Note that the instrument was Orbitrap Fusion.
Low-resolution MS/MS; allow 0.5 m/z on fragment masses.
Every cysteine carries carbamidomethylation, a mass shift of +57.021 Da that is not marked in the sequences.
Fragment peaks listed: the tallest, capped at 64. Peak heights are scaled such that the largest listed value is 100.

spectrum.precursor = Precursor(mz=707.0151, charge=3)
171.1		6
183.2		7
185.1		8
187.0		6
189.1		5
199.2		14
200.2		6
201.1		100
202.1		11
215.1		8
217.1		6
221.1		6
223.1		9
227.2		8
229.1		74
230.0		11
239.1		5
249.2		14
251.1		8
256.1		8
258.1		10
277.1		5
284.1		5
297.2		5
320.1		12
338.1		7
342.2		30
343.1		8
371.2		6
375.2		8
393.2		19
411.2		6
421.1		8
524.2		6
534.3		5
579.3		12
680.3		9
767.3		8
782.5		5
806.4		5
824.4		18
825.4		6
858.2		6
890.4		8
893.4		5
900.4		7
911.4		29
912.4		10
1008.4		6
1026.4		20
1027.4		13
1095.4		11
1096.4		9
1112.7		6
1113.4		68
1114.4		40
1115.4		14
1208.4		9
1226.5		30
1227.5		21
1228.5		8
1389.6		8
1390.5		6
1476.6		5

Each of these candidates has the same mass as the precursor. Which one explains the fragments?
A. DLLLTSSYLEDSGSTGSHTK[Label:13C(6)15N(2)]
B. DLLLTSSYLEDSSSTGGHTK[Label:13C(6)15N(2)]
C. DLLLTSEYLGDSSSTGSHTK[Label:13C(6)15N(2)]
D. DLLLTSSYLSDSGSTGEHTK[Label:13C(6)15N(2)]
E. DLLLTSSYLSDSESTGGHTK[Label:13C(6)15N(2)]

It is D, DLLLTSSYLSDSGSTGEHTK[Label:13C(6)15N(2)].

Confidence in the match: very high, 99%
Matched peaks: y_2 256.1; y_3 393.2; y_5 579.3; y_6 680.3; y_7 767.3; y_8 824.4; y_9 911.4; y_10 1026.4; y_11 1113.4; y_12 1226.5; y_13 1389.6; y_14 1476.6; y_15²⁺ 782.5; b_2 229.1; b_3 342.2; y_2-NH3 239.1; y_3-H2O 375.2; y_8-H2O 806.4; y_10-H2O 1008.4; a_2 201.1; y_8 13C 825.4; y_9 13C 912.4; y_10 13C 1027.4; y_11 13C 1114.4; y_12 13C 1227.5; y_13 13C 1390.5